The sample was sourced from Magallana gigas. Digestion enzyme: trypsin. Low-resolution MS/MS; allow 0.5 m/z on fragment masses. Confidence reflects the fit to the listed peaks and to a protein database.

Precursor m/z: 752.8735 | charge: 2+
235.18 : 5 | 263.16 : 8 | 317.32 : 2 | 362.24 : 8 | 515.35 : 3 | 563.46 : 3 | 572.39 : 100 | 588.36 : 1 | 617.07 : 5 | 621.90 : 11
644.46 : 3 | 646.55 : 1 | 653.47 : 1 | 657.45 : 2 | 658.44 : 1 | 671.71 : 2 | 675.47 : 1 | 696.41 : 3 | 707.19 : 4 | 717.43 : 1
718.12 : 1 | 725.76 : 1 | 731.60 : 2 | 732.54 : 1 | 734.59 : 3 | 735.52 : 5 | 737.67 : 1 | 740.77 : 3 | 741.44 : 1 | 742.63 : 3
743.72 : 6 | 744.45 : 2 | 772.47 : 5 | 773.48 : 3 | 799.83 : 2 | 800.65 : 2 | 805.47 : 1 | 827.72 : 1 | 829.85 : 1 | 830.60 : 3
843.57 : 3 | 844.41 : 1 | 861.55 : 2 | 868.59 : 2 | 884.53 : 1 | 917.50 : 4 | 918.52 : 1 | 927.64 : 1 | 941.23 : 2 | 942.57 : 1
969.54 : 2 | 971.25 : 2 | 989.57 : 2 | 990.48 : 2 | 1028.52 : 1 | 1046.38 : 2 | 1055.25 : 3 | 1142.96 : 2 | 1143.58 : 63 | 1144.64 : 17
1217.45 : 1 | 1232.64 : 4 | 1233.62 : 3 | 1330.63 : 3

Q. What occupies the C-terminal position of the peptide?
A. Arginine, R.

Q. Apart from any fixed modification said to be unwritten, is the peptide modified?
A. None to report.

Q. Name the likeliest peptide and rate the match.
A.
  DFVPESWENLLR (99%)

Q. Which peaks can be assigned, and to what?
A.
a2	235.18
b2	263.16
b3	362.24
y4	515.35
y9-H2O++	563.46
y9++	572.39
y10++	621.90
y5	644.46
y6	830.60
b7	861.55
y7	917.50
y7 isotope	918.52
b8	990.48
y9	1143.58
y9 isotope	1144.64
b11	1330.63